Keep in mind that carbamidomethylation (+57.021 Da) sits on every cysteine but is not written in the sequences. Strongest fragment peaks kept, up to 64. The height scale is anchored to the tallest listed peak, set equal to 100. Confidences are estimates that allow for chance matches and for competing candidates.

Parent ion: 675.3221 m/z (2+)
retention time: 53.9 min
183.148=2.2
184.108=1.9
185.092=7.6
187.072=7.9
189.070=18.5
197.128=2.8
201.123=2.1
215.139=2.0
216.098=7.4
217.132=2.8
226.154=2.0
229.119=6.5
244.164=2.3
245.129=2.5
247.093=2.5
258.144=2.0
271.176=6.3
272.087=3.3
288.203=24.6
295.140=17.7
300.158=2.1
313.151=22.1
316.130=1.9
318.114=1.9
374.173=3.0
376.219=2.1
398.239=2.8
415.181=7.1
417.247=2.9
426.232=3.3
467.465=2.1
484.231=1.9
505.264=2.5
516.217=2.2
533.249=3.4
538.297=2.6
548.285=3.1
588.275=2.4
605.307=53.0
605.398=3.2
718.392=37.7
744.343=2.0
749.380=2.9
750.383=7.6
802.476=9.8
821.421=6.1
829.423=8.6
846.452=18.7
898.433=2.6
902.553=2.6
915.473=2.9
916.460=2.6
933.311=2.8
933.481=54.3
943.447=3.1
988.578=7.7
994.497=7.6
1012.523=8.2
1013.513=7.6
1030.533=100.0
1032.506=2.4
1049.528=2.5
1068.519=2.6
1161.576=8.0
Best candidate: GMMPSQIGMELR 0.99
PTMs: none; Elemental formula: C55H96N16O17S3; Monoisotopic mass: 1348.6301 Da; Explained intensity: 76%; Bond coverage: 9 of 11; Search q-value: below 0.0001; Species: Leishmania mexicana; Measured neutral mass: 1348.630 Da
Peak labels:
183.148=2.2 "?"
184.108=1.9 "?"
185.092=7.6 "int PS"
187.072=7.9 "?"
189.070=18.5 "b2"
197.128=2.8 "?"
201.123=2.1 "?"
215.139=2.0 "?"
216.098=7.4 "int SQ"
217.132=2.8 "?"
226.154=2.0 "?"
229.119=6.5 "?"
244.164=2.3 "?"
245.129=2.5 "?"
247.093=2.5 "?"
258.144=2.0 "?"
271.176=6.3 "y2-NH3"
272.087=3.3 "?"
288.203=24.6 "y2"
295.140=17.7 "int PSQ-H2O"
300.158=2.1 "?"
313.151=22.1 "int PSQ"
316.130=1.9 "int MPS"
318.114=1.9 "int GME"
374.173=3.0 "int MEL"
376.219=2.1 "?"
398.239=2.8 "?"
415.181=7.1 "?"
417.247=2.9 "y3"
426.232=3.3 "int PSQI"
467.465=2.1 "?"
484.231=1.9 "?"
505.264=2.5 "?"
516.217=2.2 "?"
533.249=3.4 "?"
538.297=2.6 "?"
548.285=3.1 "y4"
588.275=2.4 "y5-NH3"
605.307=53.0 "y5"
605.398=3.2 "?"
718.392=37.7 "y6"
744.343=2.0 "?"
749.380=2.9 "?"
750.383=7.6 "?"
802.476=9.8 "?"
821.421=6.1 "?"
829.423=8.6 "y7-NH3"
846.452=18.7 "y7"
898.433=2.6 "?"
902.553=2.6 "?"
915.473=2.9 "y8-H2O"
916.460=2.6 "y8-NH3"
933.311=2.8 "?"
933.481=54.3 "y8"
943.447=3.1 "?"
988.578=7.7 "?"
994.497=7.6 "?"
1012.523=8.2 "y9-H2O"
1013.513=7.6 "y9-NH3"
1030.533=100.0 "y9"
1032.506=2.4 "?"
1049.528=2.5 "?"
1068.519=2.6 "?"
1161.576=8.0 "y10"

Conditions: Source organism: Leishmania mexicana MHOM/GT/2001/U1103. Sample details: strain: MHOM/GT/2001/U1103 Cas9 T7; material: flagellar skeletons (axonemes) of promastigotes; genotype: parental (Cas9 T7); extract: detergent- and salt-insoluble flagellar skeleton fraction. Enzymatic digestion was performed using trypsin. Recorded with HCD fragmentation (instrument: Q Exactive).